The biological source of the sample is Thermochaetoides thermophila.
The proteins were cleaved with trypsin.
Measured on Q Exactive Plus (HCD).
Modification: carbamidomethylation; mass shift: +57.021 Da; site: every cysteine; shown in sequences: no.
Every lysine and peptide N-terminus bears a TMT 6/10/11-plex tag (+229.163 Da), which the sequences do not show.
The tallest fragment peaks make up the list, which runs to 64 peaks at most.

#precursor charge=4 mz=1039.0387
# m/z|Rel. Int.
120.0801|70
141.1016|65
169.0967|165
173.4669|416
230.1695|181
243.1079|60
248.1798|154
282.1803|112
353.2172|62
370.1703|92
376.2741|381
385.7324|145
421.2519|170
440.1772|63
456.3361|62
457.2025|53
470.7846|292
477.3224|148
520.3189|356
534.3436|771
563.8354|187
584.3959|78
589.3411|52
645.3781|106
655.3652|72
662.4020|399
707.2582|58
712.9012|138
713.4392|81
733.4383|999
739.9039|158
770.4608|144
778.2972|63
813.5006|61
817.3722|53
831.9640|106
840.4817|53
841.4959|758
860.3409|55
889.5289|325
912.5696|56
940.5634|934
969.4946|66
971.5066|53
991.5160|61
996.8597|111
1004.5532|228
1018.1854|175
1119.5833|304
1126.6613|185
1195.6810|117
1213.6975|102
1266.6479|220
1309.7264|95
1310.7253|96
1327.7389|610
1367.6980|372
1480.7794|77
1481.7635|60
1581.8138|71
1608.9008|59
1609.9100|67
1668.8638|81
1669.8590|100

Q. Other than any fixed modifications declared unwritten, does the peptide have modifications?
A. Yes, it has deamidation on N29.

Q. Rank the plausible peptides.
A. LLQEGAVVSSNPAIAYDADNQVSTLTFDN[+0.9840]GVAQGTK
Est. probability: 0.99
Other contenders: none

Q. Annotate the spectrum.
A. {"376.2741": "y1", "477.3224": "y2", "534.3436": "y3", "662.4020": "y4", "733.4383": "y5", "889.5289": "y7", "1004.5532": "y8", "1119.5833": "y9", "1266.6479": "y10", "1367.6980": "y11", "1480.7794": "y12", "1668.8638": "y14", "456.3361": "b2", "584.3959": "b3", "713.4392": "b4", "770.4608": "b5", "841.4959": "b6", "940.5634": "b7", "1126.6613": "b9", "1213.6975": "b10", "1327.7389": "b11", "1608.9008": "b14", "645.3781": "y4-NH3", "1195.6810": "b10-H2O", "1309.7264": "b11-H2O", "813.5006": "a6", "912.5696": "a7", "141.1016": "int. PA-CO", "169.0967": "int. PA", "243.1079": "int. NQ", "282.1803": "int. PAI", "353.2172": "int. PAIA", "370.1703": "int. SNPA", "457.2025": "int. DNQV", "120.0801": "imm(F)", "230.1695": "intact tag", "1310.7253": "b11-H2O isotope", "1609.9100": "b14 isotope", "1669.8590": "y14 isotope"}

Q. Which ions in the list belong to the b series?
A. b2, b3, b4, b5, b6, b7, b9, b10, b11 and b14.

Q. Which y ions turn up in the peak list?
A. y1, y2, y3, y4, y5, y7, y8, y9, y10, y11, y12 and y14.